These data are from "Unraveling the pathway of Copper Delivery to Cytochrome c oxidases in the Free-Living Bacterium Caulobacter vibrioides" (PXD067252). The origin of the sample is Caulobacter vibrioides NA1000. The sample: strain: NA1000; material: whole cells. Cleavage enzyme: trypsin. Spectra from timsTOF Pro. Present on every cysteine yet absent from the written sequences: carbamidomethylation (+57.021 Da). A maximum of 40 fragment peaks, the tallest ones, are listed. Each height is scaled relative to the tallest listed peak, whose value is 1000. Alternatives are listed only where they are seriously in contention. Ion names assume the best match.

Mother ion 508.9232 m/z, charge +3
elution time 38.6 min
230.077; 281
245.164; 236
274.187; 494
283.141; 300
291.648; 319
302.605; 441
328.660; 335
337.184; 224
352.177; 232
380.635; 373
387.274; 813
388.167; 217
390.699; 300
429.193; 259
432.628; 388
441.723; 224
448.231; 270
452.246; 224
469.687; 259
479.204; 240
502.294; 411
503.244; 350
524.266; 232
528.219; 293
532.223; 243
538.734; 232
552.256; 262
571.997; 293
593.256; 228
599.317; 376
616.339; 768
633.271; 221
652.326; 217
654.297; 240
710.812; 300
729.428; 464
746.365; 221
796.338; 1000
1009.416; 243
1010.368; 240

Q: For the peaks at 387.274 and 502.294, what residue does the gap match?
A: The gap equals 115.020 and corresponds to aspartate (D), which has a residue mass of 115.027.

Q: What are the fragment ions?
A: 274.187 y2 +VR, 387.274 y3 +I, 502.294 y4 +D, 616.339 y5 +N, 729.428 y6 +L, 429.193 b4, 796.338 b7 +YFG, 599.317 y5-NH3, 652.326 y11-NH3²⁺, 503.244 p-NH3³⁺

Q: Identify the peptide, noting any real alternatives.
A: GFSHYFGLNDIVR (prob. 99%)

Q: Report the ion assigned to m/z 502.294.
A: mz=502.294; ion=y4; description=the last 4 residues (DIVR), charge 1+